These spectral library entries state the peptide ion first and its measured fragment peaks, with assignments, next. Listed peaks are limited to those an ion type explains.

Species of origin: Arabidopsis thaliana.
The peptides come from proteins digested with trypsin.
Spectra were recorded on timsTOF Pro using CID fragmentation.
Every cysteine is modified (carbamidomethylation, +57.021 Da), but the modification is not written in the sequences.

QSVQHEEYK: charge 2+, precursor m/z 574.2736
* 565.2723/100 [p-H2O^2]
* 705.3327/56 [y5]
* 692.3048/41 [b6-NH3]
* 821.3453/40 [b7-NH3]
* 568.2669/19 [y4]
* 315.1686/18 [b3]
* 815.3776/14 [y6-H2O]
* 439.2227/13 [y3]
* 563.2603/13 [b5-NH3]
* 310.1780/12 [y2]
* 932.4703/12 [y7]
* 816.3534/11 [y6-NH3]
* 411.1816/11 [b7-NH3^2]
* 419.6950/10 [b7^2]
* 353.1676/8 [y5^2]
P(correct): 99%

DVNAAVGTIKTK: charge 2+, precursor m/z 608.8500
* 647.4169/100 [y6]
* 817.5245/90 [y8]
* 746.4897/89 [y7]
* 1002.6086/73 [y10]
* 1216.7085/51 [p]
* 329.1529/46 [b3]
* 888.5608/43 [y9]
* 400.1888/38 [b4]
* 471.2299/30 [b5]
* 376.2589/19 [y3]
* 454.2004/12 [b5-NH3]
* 799.5228/10 [y8-H2O]
* 600.3459/9 [p-NH3^2]
* 985.5844/8 [y10-NH3]
* 444.7888/8 [y9^2]
* 489.3427/7 [y4]
* 590.4038/6 [y5]
* 257.1293/5 [int NAA]
* 599.8449/5 [p-H2O^2]
* 629.4019/5 [y6-H2O]
* 728.4788/5 [y7-H2O]
* 248.1672/5 [y2]
* 711.3466/4 [b8-NH3]
* 356.1960/4 [int VNAA]
* 870.5456/3 [y9-H2O]
P(correct): 99%

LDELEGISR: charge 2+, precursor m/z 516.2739
* 674.3965/100 [y6]
* 561.3064/91 [y5]
* 803.4398/69 [y7]
* 918.4627/65 [y8]
* 432.2606/48 [y4]
* 414.2532/15 [y4-H2O]
* 900.4546/12 [y8-H2O]
* 358.1655/11 [b3]
* 471.2484/10 [b4]
* 375.2350/10 [y3]
* 785.4240/8 [y7-H2O]
P(correct): 99%